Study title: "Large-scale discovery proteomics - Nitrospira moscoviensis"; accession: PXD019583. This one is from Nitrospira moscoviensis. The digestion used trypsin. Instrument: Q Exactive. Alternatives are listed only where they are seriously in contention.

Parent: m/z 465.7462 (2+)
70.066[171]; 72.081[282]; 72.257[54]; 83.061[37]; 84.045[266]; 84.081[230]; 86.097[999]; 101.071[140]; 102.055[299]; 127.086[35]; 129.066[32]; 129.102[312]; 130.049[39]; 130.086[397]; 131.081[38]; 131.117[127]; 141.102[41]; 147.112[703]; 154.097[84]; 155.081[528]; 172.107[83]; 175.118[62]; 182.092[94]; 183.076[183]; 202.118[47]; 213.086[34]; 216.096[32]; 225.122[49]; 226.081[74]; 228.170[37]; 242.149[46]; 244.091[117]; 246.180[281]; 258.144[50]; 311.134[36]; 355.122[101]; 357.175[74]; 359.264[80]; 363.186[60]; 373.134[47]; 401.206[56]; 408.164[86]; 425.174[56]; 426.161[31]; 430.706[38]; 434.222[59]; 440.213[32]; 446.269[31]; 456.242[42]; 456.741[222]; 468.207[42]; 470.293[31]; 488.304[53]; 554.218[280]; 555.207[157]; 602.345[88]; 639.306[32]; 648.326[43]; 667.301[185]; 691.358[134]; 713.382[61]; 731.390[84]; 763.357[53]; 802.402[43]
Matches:
  QAENELVK [0.99]
Elemental formula: C39H67N11O15; Error: -4.3 ppm; Bonds covered: 6 of 7; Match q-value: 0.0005; Protein match: Putative Acriflavine resistance protein A (NITMOv2_2411, A0A0K2GCZ0); Location: 162-169; Observed mass: 929.478 Da; Residues the ladder does not order: Q1-A2
Annotated peaks: y1+ at 147.112, y2+ at 246.180, y3+ at 359.264, y4+ at 488.304, y5+ at 602.345, y6+ at 731.390, y1-H2O+ at 129.102, y1-NH3+ at 130.086, y2-H2O+ at 228.170, y4-H2O+ at 470.293, y6-H2O+ at 713.382, b2-H2O+ at 182.092, b2-NH3+ at 183.076, b3-H2O+ at 311.134, b4-H2O+ at 425.174, b4-NH3+ at 426.161, b5-H2O+ at 554.218, b5-NH3+ at 555.207, b6-H2O+ at 667.301, a1+ at 101.071, a2+ at 172.107, precursor-H2O++ at 456.741, int(EN-CO) at 216.096, int(EN-H2O) at 226.081, int(EN) at 244.091, int(ENE-H2O) at 355.122, int(NEL) at 357.175, int(ENE) at 373.134, int(NELV) at 456.242, Imm-V at 72.081, Imm-E-H2O at 84.045, Imm-K-NH3 at 84.081, Imm-L/I at 86.097, Imm-E at 102.055